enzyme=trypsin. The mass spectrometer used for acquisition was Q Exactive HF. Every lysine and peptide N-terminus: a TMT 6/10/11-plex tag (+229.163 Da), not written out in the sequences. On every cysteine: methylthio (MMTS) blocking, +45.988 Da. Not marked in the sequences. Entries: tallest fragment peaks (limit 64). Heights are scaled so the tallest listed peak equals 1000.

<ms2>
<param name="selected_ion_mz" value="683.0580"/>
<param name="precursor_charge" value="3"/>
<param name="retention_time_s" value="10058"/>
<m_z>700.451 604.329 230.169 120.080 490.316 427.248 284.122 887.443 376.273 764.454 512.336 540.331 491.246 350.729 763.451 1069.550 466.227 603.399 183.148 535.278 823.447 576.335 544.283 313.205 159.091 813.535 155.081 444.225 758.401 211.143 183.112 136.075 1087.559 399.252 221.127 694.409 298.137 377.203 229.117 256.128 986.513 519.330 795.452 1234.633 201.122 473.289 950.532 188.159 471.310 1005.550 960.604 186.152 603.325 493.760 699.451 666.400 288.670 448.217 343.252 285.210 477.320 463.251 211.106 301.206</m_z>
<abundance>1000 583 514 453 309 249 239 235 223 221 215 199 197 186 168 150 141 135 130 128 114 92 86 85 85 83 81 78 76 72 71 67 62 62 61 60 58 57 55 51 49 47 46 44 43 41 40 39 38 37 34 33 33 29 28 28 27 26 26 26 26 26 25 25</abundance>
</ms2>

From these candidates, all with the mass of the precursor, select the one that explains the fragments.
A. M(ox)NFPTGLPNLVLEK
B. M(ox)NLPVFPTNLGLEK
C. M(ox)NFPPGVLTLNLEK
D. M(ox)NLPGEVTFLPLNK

The answer is D. Matches among the b and y ions: 3 for A, 4 for B, 3 for C and 15 for D.

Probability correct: 99%
Ion assignments:
ion	m/z
imm F	120.080
int. PG	155.081
int. VT-H2O	183.112
int. LP-CO	183.148
int. VT	201.122
int. EV-H2O	211.106
int. LP	211.143
int. EV	229.117
whole tag	230.169
int. PGE	284.122
y4 2+	350.729
y1	376.273
b1	377.203
b2-CH4SO	427.248
a2	463.251
y2-NH3	473.289
y2	490.316
b2	491.246
b3-CH4SO	540.331
a3	576.335
y3	603.399
b3	604.329
b5-CH4SO	694.409
y4	700.451
b5	758.401
y5	813.535
b6-CH4SO	823.447
b6	887.443
y6	960.604
b7	986.513
b8-H2O	1069.550
b8	1087.559
b9	1234.633